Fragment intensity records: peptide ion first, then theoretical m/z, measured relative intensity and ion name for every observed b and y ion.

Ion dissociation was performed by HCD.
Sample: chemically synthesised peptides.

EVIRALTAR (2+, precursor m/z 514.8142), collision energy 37
175.119 = 749 (y1)
229.118 = 260 (b2)
246.156 = 80 (y2)
285.174 = 20 (b5^2+)
342.202 = 30 (b3)
344.217 = 50 (y6^2+)
347.204 = 160 (y3)
392.240 = 140 (b7^2+)
400.759 = 90 (y7^2+)
450.293 = 410 (y8^2+)
460.288 = 220 (y4)
498.303 = 150 (b4)
531.325 = 669 (y5)
569.341 = 90 (b5)
682.425 = 140 (b6)
783.472 = 999 (b7)
800.510 = 20 (y7)
854.509 = 230 (b8)

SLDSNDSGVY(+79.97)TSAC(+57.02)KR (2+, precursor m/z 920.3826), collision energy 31
175.119 = 250 (y1)
201.123 = 230 (b2)
303.214 = 100 (y2)
316.150 = 250 (b3)
403.182 = 80 (b4)
463.245 = 210 (y3)
517.225 = 30 (b5)
532.733 = 30 (y8^2+)
534.282 = 160 (y4)
561.244 = 30 (y9^2+)
604.760 = 310 (y10^2+)
621.314 = 290 (y5)
632.252 = 150 (b6)
662.274 = 160 (y11^2+)
719.284 = 200 (b7)
722.361 = 450 (y6)
762.811 = 589 (y13^2+)
776.306 = 30 (b8)
820.325 = 470 (y14^2+)
875.374 = 30 (b9)
876.867 = 80 (y15^2+)
965.391 = 999 (y7)
1064.459 = 270 (y8)
1121.481 = 799 (y9)
1208.513 = 769 (y10)
1323.540 = 360 (y11)
1437.583 = 110 (y12)
1524.615 = 80 (y13)
1639.642 = 70 (y14)

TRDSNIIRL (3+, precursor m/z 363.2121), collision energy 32
132.102 = 80 (y1)
258.156 = 80 (b2)
288.203 = 829 (y2)
373.183 = 130 (b3)
401.287 = 999 (y3)
460.215 = 190 (b4)
514.371 = 160 (y4)
574.258 = 579 (b5)
628.414 = 30 (y5)
687.342 = 30 (b6)

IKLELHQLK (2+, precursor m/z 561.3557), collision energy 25
147.113 = 80 (y1)
242.186 = 300 (b2)
260.197 = 60 (y2)
355.270 = 90 (b3)
388.255 = 60 (y3)
431.761 = 30 (b7^2+)
440.766 = 60 (y7^2+)
484.313 = 60 (b4)
488.303 = 40 (b8^2+)
504.814 = 529 (y8^2+)
525.314 = 130 (y4)
597.397 = 50 (b5)
638.398 = 140 (y5)
734.456 = 40 (b6)
767.441 = 260 (y6)
862.515 = 90 (b7)
880.525 = 999 (y7)
975.599 = 100 (b8)
1008.620 = 30 (y8)

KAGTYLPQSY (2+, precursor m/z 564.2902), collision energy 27
182.081 = 350 (y1)
269.113 = 599 (y2)
358.208 = 30 (b4)
366.208 = 30 (b7^2+)
430.237 = 80 (b8^2+)
473.753 = 100 (b9^2+)
494.225 = 519 (y4)
521.272 = 90 (b5)
607.309 = 60 (y5)
634.356 = 999 (b6)
731.409 = 80 (b7)
859.467 = 619 (b8)
871.420 = 40 (y7)
946.499 = 200 (b9)
999.478 = 30 (y9)

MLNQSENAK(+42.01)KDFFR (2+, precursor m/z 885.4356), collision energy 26
175.119 = 210 (y1)
245.132 = 230 (b2)
359.175 = 110 (b3)
469.256 = 400 (y3)
487.233 = 90 (b4)
584.283 = 330 (y4)
642.323 = 70 (y10^2+)
706.352 = 60 (y11^2+)
712.378 = 290 (y5)
763.373 = 999 (y12^2+)
819.915 = 80 (y13^2+)
882.483 = 220 (y6)
953.520 = 190 (y7)
1067.563 = 220 (y8)
1196.606 = 240 (y9)
1283.638 = 450 (y10)
1301.615 = 110 (b11)
1525.739 = 90 (y12)

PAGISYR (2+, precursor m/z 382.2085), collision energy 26
169.097 = 220 (b2)
175.119 = 50 (y1)
226.119 = 90 (b3)
338.182 = 10 (y2)
339.203 = 20 (b4)
425.214 = 160 (y3)
538.298 = 50 (y4)
595.320 = 909 (y5)
666.357 = 999 (y6)

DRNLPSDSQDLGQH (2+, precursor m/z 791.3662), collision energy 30
156.077 = 999 (y1)
284.135 = 70 (y2)
341.157 = 250 (y3)
386.178 = 50 (b3)
454.241 = 330 (y4)
499.262 = 180 (b4)
564.749 = 80 (b10^2+)
569.268 = 50 (y5)
683.347 = 50 (b6)
733.853 = 180 (y13^2+)
784.358 = 140 (y7)
798.374 = 320 (b7)
986.417 = 50 (y9)
1083.470 = 130 (y10)
1128.492 = 400 (b10)
1241.576 = 140 (b11)
1298.597 = 130 (b12)
1426.656 = 320 (b13)

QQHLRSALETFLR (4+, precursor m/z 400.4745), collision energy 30
175.119 = 509 (y1)
218.139 = 70 (y3^2+)
257.124 = 50 (b2)
268.663 = 40 (y4^2+)
288.203 = 999 (y2)
375.704 = 50 (b6^2+)
411.222 = 240 (b7^2+)
435.271 = 779 (y3)
467.764 = 140 (b8^2+)
532.286 = 70 (b9^2+)
536.319 = 500 (y4)
603.354 = 50 (y10^2+)
665.362 = 60 (y5)
821.438 = 80 (b7)
934.522 = 30 (b8)
1063.564 = 20 (b9)

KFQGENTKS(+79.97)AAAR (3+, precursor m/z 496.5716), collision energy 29
175.119 = 324 (y1)
246.156 = 216 (y2)
276.171 = 216 (b2)
317.193 = 243 (y3)
342.165 = 162 (y6^2+)
388.230 = 459 (y4)
392.689 = 216 (y7^2+)
404.229 = 162 (b3)
542.743 = 405 (y10^2+)
555.229 = 594 (y5)
586.261 = 189 (b10^2+)
606.772 = 297 (y11^2+)
680.306 = 999 (y12^2+)
805.384 = 459 (b7)